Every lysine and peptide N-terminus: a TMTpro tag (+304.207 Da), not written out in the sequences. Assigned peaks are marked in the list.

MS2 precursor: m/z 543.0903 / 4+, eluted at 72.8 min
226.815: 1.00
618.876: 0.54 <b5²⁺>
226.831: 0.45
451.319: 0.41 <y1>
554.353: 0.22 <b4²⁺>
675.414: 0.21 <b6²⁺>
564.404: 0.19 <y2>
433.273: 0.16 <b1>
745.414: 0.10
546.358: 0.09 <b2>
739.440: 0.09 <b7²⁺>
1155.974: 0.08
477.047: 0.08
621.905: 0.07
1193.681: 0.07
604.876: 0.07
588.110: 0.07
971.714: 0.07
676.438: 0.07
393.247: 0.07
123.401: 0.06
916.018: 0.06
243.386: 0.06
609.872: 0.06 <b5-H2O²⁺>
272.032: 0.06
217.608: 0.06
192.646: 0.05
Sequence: QLEKELQQLK - 99%
Modified residues: only the fixed ones | Elemental formula: C79[13C]21H172N18[15N]6O27 | Calculated mass: 2168.3350 Da | Intensity explained: 44% | Cleavages seen: 8 of 9 | Order not shown by the fragments: E3-K4

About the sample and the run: Digested with trypsin. Tandem mass spectra were obtained on Orbitrap Fusion Lumos.